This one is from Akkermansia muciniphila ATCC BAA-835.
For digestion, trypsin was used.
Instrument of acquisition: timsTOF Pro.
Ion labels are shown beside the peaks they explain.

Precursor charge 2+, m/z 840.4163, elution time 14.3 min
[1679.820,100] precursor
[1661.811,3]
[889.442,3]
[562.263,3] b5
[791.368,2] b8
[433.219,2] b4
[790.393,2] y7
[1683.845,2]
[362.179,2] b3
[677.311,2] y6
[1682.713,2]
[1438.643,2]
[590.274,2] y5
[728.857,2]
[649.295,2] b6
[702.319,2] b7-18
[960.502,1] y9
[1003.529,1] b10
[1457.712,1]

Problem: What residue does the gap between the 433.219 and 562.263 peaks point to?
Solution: The residue mass of glutamate (E) is 129.043, which matches the gap of 129.044.

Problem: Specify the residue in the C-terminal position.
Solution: Lysine, symbol K.

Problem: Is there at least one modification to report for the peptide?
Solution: Yes, the peptide has cyclisation to pyroglutamate on the N-terminus.

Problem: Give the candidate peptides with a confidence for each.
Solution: [-17.0265]-QLHAESAAVLSGEQEK
Posterior probability: 99%

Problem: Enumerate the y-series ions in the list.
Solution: y5, y6, y7 and y9.

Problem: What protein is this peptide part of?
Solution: Alpha-2-macroglobulin domain protein (Amuc_1565, B2ULJ9), residues 1498 to 1513.